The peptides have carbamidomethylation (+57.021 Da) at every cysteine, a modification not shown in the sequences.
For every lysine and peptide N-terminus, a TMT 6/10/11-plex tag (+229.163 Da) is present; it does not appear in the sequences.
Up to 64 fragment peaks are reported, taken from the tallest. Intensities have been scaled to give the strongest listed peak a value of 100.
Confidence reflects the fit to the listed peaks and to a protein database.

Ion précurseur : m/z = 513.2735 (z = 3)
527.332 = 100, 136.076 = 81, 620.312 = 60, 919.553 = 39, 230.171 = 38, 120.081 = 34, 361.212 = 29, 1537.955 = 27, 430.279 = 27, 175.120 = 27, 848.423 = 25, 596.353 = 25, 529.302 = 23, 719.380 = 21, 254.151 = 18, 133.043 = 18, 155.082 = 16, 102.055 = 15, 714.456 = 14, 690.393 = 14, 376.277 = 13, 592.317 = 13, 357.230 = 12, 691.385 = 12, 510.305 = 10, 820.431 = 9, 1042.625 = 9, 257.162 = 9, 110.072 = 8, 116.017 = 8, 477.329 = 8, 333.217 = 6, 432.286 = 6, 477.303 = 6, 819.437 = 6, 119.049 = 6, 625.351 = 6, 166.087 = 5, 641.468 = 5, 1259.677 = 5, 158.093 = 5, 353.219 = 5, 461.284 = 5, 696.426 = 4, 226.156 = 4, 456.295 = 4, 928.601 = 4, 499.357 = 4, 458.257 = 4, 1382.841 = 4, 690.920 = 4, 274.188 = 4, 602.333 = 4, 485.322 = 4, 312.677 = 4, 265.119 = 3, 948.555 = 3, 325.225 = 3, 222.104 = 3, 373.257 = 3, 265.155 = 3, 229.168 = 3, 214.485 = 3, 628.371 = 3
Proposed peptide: MVCVEYPGVVR (0.99)
Chemical formula: C65[13C]4H113N16[15N]O18S2
Calculated monoisotopic mass: 1536.7995 Da
Error: -0.6 ppm
Cleavages seen: 9 of 10
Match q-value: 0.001
From protein: General transcription factor 3C polypeptide 5 (GTF3C5, Q9Y5Q8)
Location: 24-34
Protein's organism: Homo sapiens
Neutral mass: 1536.799 Da
Identified fragments: Imm-E = 102.06; Imm-C(cam) = 133.04; Imm-Y = 136.08; internal-PG = 155.08; y1-NH3 = 158.09; y1 = 175.12; tag ion = 230.17; internal-PGV = 254.15; y2-NH3 = 257.16; y2 = 274.19; a1 = 333.22; internal-PGVV = 353.22; b1 = 361.21; y3 = 373.26; y4 = 430.28; a2 = 432.29; y5-NH3 = 510.31; y5 = 527.33; a3 = 592.32; b3 = 620.31; y6 = 690.39; a4 = 691.39; b4 = 719.38; y7 = 819.44; a5 = 820.43; b5 = 848.42

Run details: Sample: Homo sapiens. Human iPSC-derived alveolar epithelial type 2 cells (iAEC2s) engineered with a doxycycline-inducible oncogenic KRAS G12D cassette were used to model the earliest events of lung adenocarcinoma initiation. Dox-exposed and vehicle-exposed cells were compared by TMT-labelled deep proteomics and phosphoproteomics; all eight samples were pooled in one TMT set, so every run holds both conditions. Sample details: strain: iPSC line with NKX2-1 GFP and SFTPC tdTomato reporters; material: iPSC-derived alveolar epithelial type 2 cells; genotype: doxycycline-inducible KRAS G12D in AAVS1; extract: whole proteome; tmt mix: doxycycline vs vehicle. Protein cleavage by trypsin. Measurements were performed with Q Exactive HF-X as the instrument. Note that fragments of known charge are reported as if singly charged.